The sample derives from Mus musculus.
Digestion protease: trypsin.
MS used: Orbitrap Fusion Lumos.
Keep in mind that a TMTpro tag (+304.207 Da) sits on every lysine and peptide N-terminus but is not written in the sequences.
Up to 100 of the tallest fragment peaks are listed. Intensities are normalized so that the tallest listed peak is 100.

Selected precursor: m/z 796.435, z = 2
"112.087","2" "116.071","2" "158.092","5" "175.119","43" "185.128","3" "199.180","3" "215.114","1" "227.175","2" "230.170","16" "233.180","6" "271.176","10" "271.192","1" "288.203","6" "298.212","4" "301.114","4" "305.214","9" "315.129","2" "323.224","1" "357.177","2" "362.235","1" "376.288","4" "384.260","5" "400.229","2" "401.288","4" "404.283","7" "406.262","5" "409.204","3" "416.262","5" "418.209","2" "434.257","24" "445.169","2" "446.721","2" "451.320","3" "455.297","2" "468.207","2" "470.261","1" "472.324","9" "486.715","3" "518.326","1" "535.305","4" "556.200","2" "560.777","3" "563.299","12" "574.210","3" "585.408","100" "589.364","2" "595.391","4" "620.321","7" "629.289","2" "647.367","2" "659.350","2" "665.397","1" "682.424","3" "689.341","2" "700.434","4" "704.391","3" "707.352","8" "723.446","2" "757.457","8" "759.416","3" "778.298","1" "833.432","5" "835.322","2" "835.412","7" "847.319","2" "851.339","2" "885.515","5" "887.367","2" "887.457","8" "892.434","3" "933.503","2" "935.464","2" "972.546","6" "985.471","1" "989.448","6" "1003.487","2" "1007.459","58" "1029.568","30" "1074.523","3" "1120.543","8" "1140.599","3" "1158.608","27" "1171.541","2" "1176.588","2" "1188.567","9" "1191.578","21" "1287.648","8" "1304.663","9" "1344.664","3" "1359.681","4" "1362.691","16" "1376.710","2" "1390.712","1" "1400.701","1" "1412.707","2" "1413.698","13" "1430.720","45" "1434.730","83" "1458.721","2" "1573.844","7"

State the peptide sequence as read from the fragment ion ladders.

The neutral mass is 1590.855 Da for the 2+ precursor at m/z 796.435.

With water plus a proton (19.018) as the starting point, the y ladder from the C-terminus reads:
y1 175.119: +156.101 = R
y2 288.203: +113.084 = L/I
y3 401.288: +113.085 = L/I
y4 472.324: +71.036 = A
y5 585.408: +113.084 = L/I
y6 700.434: +115.026 = D
y7 757.457: +57.023 = G
y8 885.515: +128.058 = Q
y9 972.546: +87.031 = S
y10 1029.568: +57.022 = G
y11 1158.608: +129.040 = E
From the final y ion to the full peptide (MH+): 433.25 = E with the terminal +304.21

b series, read from the N-terminus, starting from a proton (1.007):
b1 434.257: +433.250 = E with the terminal +304.21
b2 563.299: +129.042 = E
b3 620.321: +57.022 = G
b4 707.352: +87.031 = S
b5 835.412: +128.060 = Q
b6 892.434: +57.022 = G
b7 1007.459: +115.025 = D
b8 1120.543: +113.084 = L/I
b9 1191.578: +71.035 = A
b10 1304.663: +113.085 = L/I
The gap from the last b ion to the whole peptide (MH+, less water) is 269.19, which corresponds to a mass that would fit L/I + R

matched_peptide = EEGSQGDIALIR; calculated_mass = 1590.854 Da. Note that the steps do not separate L from I.

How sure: secure, 99%
Peak labels:
y5+	585.408
b7+	1007.459
y1+	175.119
y10+	1029.568
y11+	1158.608
b1+	434.257
b9+	1191.578
b2+	563.299
y2-NH3+	271.176
whole tag	305.214
y4+	472.324
b10+	1304.663
b10-NH3+	1287.648
y7+	757.457
b8+	1120.543
b4+	707.352
b5+	835.412
b3+	620.321
y2+	288.203
b7-H2O+	989.448
y9+	972.546
a1+	406.262
y3-NH3+	384.260
y8+	885.515
y1-NH3+	158.092
y6+	700.434
int. QGD	301.114
y3+	401.288
int. IAL	298.212
a2+	535.305
y11-H2O+	1140.599
int. LI-CO	199.180
b6+	892.434
y6-H2O+	682.424
int. IA	185.128
Imm-R-NH3	112.087
y4-NH3+	455.297
int. LI	227.175
int. GDIA	357.177
b4-H2O+	689.341